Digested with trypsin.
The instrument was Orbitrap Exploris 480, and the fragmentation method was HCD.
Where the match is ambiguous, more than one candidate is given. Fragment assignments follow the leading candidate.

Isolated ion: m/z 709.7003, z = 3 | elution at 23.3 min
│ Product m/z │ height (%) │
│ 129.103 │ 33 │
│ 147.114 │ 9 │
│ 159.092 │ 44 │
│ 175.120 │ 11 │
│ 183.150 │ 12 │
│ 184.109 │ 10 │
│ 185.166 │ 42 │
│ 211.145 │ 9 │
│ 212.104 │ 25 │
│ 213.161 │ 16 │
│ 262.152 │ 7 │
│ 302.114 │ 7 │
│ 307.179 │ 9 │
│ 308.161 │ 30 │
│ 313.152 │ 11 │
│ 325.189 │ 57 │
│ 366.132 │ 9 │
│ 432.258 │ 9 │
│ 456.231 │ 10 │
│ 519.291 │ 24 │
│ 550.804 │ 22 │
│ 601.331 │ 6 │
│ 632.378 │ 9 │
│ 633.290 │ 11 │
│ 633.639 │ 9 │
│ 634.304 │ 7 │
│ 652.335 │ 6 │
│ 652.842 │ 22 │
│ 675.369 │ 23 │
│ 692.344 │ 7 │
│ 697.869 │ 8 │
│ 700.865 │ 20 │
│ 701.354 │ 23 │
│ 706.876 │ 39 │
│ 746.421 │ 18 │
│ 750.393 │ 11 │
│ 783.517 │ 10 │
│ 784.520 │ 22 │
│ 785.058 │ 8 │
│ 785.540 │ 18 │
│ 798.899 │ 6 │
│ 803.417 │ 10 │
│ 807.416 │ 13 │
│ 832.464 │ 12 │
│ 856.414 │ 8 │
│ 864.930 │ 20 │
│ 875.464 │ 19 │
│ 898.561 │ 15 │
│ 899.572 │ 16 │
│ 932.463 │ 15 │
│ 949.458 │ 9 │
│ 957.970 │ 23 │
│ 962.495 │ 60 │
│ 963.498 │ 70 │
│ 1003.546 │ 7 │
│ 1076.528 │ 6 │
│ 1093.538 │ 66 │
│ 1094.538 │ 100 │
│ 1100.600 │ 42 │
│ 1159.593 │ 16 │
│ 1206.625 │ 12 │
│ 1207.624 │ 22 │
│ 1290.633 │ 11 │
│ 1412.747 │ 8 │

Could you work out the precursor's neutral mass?
From (m/z − 1.00728) × 3 we get 2126.079 Da.

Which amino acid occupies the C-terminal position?
Residue: lysine (K).

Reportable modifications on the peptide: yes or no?
No modifications to list.

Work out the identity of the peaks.
y1-H2O+ 129.103
y1+ 147.114
imm W 159.092
a2+ 185.166
b2+ 213.161
int(PNT) 313.152
y11++ 550.804
y12++ 601.331
y6+ 675.369
y14-H2O++ 697.869
y14++ 706.876
y15++ 750.393
y16-NH3++ 798.899
y16++ 807.416
y17-NH3++ 856.414
y17++ 864.930
y18-NH3++ 949.458
y18++ 957.970
y10+ 1003.546
y11+ 1100.600
y14+ 1412.747

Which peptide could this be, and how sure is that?
VLWDNSPNTPGSAIGKDVEK, probability 0.99
Another precursor seems to contribute: NPIMSENISGLSR, 2+, precursor 709.36. Ions: y1+ 175.120, b2+ 212.104, y2+ 262.152, b3+ 325.189, y4+ 432.258, b4+ 456.231, y5+ 519.291, y6+ 632.378, y7+ 746.421, y8+ 875.464, y9+ 962.495, y10+ 1093.538, y11+ 1206.625